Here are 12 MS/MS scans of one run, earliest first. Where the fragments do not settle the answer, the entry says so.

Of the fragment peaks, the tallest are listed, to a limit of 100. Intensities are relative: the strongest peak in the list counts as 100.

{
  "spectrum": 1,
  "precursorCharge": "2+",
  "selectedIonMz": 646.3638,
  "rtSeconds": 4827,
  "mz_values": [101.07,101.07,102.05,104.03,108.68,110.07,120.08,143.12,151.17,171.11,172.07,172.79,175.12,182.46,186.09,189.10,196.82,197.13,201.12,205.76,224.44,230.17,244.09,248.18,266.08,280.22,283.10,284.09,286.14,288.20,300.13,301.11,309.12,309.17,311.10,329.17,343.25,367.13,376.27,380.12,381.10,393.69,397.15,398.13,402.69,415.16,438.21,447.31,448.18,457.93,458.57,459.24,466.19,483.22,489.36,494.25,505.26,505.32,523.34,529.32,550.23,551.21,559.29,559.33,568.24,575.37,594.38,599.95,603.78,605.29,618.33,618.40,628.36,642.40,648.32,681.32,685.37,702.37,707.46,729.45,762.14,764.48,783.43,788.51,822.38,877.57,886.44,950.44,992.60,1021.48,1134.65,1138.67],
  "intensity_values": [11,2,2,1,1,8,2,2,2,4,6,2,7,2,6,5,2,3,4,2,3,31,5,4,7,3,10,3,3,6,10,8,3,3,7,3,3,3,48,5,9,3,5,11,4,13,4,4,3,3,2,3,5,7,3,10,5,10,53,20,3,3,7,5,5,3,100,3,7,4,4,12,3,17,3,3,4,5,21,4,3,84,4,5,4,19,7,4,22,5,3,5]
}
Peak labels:
imm(Q) 101.07
imm(F) 120.08
LG-CO internal 143.12
LG internal 171.11
b2 172.07
GQ internal 186.09
cleaved tag 230.17
QD internal 244.09
b3-NH3 283.10
DLG internal 286.14
b3 300.13
GQD internal 301.11
y1 376.27
b4-H2O 397.15
b4-NH3 398.13
b4 415.16
y2 523.34
b6-NH3 568.24
y3 594.38
b7-NH3 681.32
y4 707.46
y5 764.48
y6 877.57
y7 992.60
Best match: NGQDLGIAFK[TMT6plex]
Certainty: 99%

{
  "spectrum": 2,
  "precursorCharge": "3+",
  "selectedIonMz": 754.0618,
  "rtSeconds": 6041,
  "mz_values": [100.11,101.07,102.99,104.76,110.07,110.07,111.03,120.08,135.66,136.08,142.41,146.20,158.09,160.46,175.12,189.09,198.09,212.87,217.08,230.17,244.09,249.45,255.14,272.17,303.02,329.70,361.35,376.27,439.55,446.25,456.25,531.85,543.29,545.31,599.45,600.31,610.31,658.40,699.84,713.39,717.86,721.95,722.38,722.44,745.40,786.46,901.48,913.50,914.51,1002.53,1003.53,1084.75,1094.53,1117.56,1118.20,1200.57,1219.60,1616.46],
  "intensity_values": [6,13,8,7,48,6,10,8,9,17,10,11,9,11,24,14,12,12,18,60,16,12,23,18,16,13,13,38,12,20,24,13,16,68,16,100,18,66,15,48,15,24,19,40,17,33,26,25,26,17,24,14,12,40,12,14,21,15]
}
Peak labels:
imm(Q) 101.07
y1-NH3 158.09
y1 175.12
DT-CO internal 189.09
DT internal 217.08
cleaved tag 230.17
QD internal 244.09
y2-NH3 255.14
y2 272.17
b2 446.25
y4 456.25
y5 543.29
b3 545.31
y6 600.31
b4 658.40
y7 713.39
b5 786.46
b6 901.48
y9 913.50
y9 13C 914.51
b7 1002.53
b7 13C 1003.53
b8 1117.56
Best match: [TMT6plex]-SEVIQDTDTQSLIGSPSPR via the M+1 peak
Certainty: 99%

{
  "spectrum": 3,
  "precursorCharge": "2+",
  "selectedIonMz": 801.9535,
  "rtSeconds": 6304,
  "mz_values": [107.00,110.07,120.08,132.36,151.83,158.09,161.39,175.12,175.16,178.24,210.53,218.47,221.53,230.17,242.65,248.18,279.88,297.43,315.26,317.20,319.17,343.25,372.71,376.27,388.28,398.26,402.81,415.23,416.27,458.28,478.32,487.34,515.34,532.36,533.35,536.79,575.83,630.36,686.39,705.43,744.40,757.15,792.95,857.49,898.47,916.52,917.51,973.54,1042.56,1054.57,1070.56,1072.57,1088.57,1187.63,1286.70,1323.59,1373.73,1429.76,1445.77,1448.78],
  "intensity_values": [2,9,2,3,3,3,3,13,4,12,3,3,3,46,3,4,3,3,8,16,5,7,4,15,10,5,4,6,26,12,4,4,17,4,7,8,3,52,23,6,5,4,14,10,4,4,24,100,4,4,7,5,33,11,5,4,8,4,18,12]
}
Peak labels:
y1-NH3 158.09
y1 175.12
cleaved tag 230.17
b1 317.20
y3 319.17
a2 388.28
b2-H2O 398.26
y4-NH3 415.23
b2 416.27
a3 487.34
b3 515.34
b4 630.36
b6 744.40
precursor-H2O++ 792.95
b7 857.49
y9 916.52
y10 973.54
b9-H2O 1054.57
y11-H2O 1070.56
b9 1072.57
y11 1088.57
y12 1187.63
y13 1286.70
Best match: [TMT6plex]-SVVN[Deamidated]GGINTVLGSR
Certainty: 99%

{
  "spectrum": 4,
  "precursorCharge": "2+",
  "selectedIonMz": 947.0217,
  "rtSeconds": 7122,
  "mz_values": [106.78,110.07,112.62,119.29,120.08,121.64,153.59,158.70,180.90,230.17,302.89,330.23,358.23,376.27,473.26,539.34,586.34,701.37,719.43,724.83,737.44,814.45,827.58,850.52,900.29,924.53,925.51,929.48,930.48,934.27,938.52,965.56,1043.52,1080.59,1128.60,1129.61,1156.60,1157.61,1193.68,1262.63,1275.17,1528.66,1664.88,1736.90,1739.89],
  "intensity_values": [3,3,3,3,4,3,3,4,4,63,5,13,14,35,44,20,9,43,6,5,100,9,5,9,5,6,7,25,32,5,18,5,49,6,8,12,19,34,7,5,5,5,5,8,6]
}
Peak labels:
cleaved tag 230.17
a1 330.23
b1 358.23
y1 376.27
b2 473.26
y2 539.34
b3 586.34
b4 701.37
y4-H2O 719.43
y4 737.44
b5 814.45
y5 850.52
b6 929.48
b7 1043.52
a8 1128.60
b8 1156.60
Best match: [TMT6plex]-QDLDIN[Deamidated]NIPTYK[TMT6plex]
Certainty: 65%
Could also be: [TMT6plex]-QDLDINN[Deamidated]IPTYK[TMT6plex] (35%)
These differ only in where the modification sits.

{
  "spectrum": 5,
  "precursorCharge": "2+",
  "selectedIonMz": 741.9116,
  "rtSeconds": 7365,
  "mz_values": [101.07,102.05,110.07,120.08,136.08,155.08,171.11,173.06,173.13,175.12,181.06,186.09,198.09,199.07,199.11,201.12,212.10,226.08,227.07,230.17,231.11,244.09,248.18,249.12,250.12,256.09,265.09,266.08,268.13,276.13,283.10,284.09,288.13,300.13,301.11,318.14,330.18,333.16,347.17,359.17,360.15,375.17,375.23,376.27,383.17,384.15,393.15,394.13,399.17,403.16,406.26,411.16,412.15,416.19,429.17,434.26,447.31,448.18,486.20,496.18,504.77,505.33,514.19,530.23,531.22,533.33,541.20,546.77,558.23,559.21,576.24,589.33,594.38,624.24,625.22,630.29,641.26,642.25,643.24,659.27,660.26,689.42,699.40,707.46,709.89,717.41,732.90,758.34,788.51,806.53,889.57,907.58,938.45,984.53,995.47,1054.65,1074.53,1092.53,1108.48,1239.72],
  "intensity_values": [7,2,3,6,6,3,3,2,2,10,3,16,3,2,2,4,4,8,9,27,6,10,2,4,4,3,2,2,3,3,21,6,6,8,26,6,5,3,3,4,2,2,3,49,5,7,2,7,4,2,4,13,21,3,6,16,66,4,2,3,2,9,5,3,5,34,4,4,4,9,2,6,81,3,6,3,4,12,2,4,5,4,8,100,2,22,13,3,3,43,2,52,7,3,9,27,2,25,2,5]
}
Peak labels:
a1 101.07
imm(F) 120.08
DG internal 173.06
TV-CO internal 173.13
GQ internal 186.09
TV internal 201.12
b2-H2O 226.08
b2-NH3 227.07
cleaved tag 230.17
FT-H2O internal 231.11
b2 244.09
FT internal 249.12
QF internal 276.13
b3-H2O 283.10
b3-NH3 284.09
b3 301.11
GQF internal 333.16
y1 376.27
b4-H2O 411.16
b4-NH3 412.15
b4 429.17
y2 447.31
DGQF internal 448.18
b5-H2O 558.23
b5-NH3 559.21
b5 576.24
y3 594.38
b6-H2O 659.27
b6-NH3 660.26
y4 707.46
precursor-H2O++ 732.90
b7-H2O 758.34
y5 806.53
y6-H2O 889.57
y6 907.58
y7 1054.65
y9 1239.72
Best match: QDGQFTVLFAK[TMT6plex]
Certainty: 99%

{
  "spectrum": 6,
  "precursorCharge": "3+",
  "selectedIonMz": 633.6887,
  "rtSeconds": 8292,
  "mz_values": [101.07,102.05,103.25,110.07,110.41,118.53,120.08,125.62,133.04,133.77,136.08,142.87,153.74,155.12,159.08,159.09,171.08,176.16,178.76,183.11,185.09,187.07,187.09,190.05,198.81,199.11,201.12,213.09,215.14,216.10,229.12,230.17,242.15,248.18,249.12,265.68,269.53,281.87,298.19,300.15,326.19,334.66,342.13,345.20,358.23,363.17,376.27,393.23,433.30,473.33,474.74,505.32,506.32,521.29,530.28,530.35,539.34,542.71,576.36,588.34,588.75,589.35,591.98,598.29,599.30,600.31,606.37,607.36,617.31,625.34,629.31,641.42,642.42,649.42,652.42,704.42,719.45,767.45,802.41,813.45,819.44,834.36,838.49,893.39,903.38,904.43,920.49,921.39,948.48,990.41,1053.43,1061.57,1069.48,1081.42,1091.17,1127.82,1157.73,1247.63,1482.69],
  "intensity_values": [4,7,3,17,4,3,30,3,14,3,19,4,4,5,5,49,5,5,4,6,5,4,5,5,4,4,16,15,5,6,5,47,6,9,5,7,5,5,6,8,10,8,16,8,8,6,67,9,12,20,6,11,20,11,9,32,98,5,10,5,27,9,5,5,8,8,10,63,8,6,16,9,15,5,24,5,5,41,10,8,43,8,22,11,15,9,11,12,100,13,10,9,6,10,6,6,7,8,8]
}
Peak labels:
imm(E) 102.05
imm(Y) 136.08
PD-CO internal 185.09
AN[Deamidated] internal 187.07
TP internal 199.11
N[Deamidated]L-CO internal 201.12
PD internal 213.09
IT internal 215.14
N[Deamidated]L internal 229.12
cleaved tag 230.17
LAN[Deamidated] internal 300.15
PDE internal 342.13
y1 376.27
b1 393.23
b2 506.32
y2 539.34
b3-H2O 589.35
b3 607.36
y3 652.42
b4 704.42
y4 767.45
b5 819.44
y5 838.49
a6 920.49
b6 948.48
b7 1061.57
b9 1247.63
Best match: [TMT6plex]-YITPDELAN[Deamidated]LYK[TMT6plex]
Certainty: 99%

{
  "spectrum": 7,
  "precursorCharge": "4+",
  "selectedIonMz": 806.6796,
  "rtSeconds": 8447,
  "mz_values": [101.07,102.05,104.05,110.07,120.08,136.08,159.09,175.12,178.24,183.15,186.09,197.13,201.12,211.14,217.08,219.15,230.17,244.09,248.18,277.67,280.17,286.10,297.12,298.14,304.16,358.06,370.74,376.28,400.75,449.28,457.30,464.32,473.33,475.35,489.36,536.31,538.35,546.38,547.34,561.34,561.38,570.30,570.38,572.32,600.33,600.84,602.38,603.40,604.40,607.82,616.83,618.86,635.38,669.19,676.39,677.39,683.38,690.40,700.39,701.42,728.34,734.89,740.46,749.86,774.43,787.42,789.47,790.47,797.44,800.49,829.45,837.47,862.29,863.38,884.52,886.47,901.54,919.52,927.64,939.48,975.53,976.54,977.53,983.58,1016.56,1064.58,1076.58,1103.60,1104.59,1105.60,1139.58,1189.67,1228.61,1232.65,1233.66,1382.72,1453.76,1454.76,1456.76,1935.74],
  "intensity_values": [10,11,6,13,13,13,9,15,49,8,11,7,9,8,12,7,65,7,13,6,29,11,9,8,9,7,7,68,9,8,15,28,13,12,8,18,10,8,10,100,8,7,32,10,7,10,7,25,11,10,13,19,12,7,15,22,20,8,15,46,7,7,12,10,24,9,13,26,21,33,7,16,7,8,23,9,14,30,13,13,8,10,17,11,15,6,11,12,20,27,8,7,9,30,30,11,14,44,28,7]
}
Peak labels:
imm(Q) 101.07
imm(E) 102.05
imm(M) 104.05
imm(H) 110.07
imm(F) 120.08
cleaved tag 230.17
y5++ 370.74
y1 376.28
b2 457.30
y2 475.35
y3 546.38
b3 570.38
y10++ 600.33
y10++ 13C 600.84
y4 603.40
y12++ 700.39
b4 701.42
y5 740.46
b5 800.49
y14-NH3++ 829.45
y7 884.52
y15-H2O++ 886.47
b6 901.54
y8 983.58
b7 1016.56
b8 1103.60
b8 13C 1104.59
b8 13C2 1105.60
b9 1232.65
b9 13C 1233.66
Best match: [TMT6plex]-VQLMVTDSELSDQFSIDTVGSHGAVK[TMT6plex] via the M+2 peak
Certainty: 98%

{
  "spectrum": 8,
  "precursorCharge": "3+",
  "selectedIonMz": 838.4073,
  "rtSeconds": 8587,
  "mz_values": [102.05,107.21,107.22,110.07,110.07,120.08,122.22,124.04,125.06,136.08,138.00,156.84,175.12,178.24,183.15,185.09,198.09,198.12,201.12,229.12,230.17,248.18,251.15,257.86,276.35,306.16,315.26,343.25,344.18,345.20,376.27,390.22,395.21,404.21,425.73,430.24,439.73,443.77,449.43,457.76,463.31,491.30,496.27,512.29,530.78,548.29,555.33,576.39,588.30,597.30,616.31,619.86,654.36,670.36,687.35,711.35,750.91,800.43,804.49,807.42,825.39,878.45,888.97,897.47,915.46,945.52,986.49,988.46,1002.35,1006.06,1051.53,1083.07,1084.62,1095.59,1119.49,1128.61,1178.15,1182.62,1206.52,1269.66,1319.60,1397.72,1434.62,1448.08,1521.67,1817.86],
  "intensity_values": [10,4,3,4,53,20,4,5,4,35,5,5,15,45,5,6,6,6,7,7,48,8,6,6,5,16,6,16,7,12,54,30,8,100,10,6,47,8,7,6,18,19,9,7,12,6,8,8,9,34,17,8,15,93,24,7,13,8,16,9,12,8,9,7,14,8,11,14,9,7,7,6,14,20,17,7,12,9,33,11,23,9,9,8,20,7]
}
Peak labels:
imm(E) 102.05
imm(H) 110.07
imm(Y) 136.08
y1 175.12
IS internal 201.12
DL internal 229.12
cleaved tag 230.17
y2 306.16
a1 315.26
b1 343.25
b5-H2O++ 395.21
b5++ 404.21
b6++ 439.73
b7++ 496.27
b8-H2O++ 530.78
y4 548.29
b3 555.33
b9-H2O++ 588.30
b9++ 597.30
b4 670.36
y5 711.35
b5 807.42
y6 825.39
b6 878.45
y7 988.46
y8 1119.49
y9 1206.52
y10 1319.60
y11 1434.62
y12 1521.67
Best match: [TMT6plex]-IPDDHAISDLSMYNYIEMR via the M+1 peak
Certainty: 99%

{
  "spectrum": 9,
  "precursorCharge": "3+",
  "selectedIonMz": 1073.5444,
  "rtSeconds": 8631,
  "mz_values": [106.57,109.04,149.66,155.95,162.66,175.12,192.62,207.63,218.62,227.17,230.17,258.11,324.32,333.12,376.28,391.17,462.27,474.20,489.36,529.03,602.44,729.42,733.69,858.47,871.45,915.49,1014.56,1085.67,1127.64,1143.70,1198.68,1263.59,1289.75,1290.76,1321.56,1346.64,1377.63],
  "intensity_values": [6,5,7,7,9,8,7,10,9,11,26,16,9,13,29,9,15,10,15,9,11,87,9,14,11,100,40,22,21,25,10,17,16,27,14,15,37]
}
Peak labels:
y1 175.12
b2 227.17
GEA internal 258.11
y4 462.27
y7 729.42
y8 858.47
y9 915.49
y10 1014.56
y11 1127.64
y12 1198.68
b10 1263.59
b12 1377.63
Best match: ILTVEDHYYEGGIGEAVSSALVGEPGITVSR
Certainty: 90%

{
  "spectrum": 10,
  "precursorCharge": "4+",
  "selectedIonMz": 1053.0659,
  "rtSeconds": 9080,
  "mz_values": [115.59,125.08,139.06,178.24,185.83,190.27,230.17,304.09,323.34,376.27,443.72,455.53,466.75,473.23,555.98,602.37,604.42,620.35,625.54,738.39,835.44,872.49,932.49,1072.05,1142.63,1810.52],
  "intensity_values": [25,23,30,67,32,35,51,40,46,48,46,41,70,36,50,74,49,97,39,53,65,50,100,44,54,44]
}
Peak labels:
cleaved tag 230.17
y10++ 466.75
y13++ 620.35
y8 738.39
y9 835.44
b6 872.49
y10 932.49
y12 1142.63
Best match: [TMT6plex]-LEVSVDGLTLSPDPEERPGAEGAPLLPPPLPPPSPPGAGR via the M+1 peak
Certainty: 60%

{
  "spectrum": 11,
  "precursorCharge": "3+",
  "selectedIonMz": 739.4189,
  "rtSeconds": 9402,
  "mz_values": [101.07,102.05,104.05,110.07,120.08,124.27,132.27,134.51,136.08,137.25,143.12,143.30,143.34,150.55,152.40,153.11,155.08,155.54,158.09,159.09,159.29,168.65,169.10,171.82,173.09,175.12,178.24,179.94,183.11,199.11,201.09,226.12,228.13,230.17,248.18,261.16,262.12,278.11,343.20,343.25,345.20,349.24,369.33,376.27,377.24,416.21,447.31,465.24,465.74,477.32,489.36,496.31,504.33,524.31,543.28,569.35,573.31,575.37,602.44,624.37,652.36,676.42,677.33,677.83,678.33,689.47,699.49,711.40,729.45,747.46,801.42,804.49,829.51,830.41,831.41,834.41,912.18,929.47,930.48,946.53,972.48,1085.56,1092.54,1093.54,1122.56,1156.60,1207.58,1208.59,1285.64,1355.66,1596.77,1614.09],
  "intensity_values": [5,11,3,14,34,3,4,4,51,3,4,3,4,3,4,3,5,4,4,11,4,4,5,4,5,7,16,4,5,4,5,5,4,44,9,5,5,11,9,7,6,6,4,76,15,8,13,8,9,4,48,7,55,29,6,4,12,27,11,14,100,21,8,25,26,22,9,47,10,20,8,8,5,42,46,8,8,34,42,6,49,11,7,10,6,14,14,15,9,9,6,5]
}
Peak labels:
imm(E) 102.05
cleaved tag 230.17
b1 343.25
y1 376.27
y2 489.36
y3 602.44
y4 689.47
b5 801.42
b7 972.48
b8 1085.56
b9 1156.60
b10 1285.64
Best match: [TMT6plex]-LLDDN[Deamidated]GNIAEELSILK[TMT6plex]
Certainty: 95%

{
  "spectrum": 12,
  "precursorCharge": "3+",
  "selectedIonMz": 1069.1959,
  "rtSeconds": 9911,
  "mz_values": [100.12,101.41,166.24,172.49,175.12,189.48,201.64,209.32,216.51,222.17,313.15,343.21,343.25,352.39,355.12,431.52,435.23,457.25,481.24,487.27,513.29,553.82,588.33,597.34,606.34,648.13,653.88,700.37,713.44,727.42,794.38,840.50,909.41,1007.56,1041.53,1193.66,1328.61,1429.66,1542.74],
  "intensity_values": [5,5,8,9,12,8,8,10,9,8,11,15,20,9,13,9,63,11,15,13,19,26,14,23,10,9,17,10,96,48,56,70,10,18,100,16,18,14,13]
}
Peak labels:
y1 175.12
b1 343.25
y3 435.23
b5 727.42
y6 794.38
b6 840.50
y7 909.41
Best match: [TMT6plex]-LPDTALPTMQN[Deamidated]GAAVTDLAWDPFDPYR
Certainty: 85%

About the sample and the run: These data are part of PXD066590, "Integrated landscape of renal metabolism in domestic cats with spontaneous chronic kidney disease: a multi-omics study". Derived from Felis catus. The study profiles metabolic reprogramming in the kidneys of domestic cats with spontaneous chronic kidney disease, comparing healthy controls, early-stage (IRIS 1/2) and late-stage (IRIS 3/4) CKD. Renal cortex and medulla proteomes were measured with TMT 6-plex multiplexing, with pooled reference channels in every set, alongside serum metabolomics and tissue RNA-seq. Sample details: material: kidney cortex. Enzyme: trypsin. The instrument in this experiment was Orbitrap Fusion Lumos.